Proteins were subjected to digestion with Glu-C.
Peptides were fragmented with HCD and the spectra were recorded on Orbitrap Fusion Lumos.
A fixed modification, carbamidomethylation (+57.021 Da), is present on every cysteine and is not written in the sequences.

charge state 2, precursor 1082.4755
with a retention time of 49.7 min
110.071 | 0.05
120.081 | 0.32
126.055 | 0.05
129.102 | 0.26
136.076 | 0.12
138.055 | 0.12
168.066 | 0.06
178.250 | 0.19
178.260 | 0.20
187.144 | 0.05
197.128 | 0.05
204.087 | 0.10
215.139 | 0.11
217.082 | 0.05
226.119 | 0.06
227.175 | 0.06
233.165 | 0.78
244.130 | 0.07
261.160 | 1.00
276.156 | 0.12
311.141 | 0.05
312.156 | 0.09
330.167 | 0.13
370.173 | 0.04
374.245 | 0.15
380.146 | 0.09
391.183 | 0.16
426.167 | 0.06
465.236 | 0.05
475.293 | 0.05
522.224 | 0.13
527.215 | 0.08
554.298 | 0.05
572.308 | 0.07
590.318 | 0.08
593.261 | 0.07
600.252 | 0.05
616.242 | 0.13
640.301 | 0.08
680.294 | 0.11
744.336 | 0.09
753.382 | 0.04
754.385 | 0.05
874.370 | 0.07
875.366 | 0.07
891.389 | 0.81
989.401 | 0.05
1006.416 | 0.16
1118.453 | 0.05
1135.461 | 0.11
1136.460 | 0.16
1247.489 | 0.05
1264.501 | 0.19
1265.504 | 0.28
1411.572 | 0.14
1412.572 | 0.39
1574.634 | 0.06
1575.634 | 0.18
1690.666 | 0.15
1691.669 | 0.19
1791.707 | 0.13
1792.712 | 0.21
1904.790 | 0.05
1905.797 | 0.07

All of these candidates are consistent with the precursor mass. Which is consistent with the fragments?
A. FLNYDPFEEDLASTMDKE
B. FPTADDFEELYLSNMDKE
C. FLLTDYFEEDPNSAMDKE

Option C. Matched b and y ions per candidate: 4 for A, 4 for B and 16 for C.

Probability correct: 99%
Peak identities:
261.160,b2
891.389,y8
233.165,a2
120.081,immonium F
1265.504,y11 M+1
1264.501,y11
391.183,y3
1006.416,y9
374.245,b3
1411.572,y12
330.167,LTD internal
522.224,y4
616.242,PNSAMD internal
276.156,y2
136.076,immonium Y
1135.461,y10
680.294,y6
215.139,LT internal
380.146,TDY internal
312.156,LTD-H2O internal
527.215,TDYF internal
590.318,b5
244.130,DK internal
593.261,y5
875.366,y8-NH3 M+1
572.308,b5-H2O
874.370,y8-NH3
426.167,DYF internal
1574.634,y13
227.175,LL internal
197.128,LT-H2O internal
311.141,YF internal
187.144,LT-CO internal
475.293,b4
217.082,TD internal
370.173,PNSA internal
753.382,b6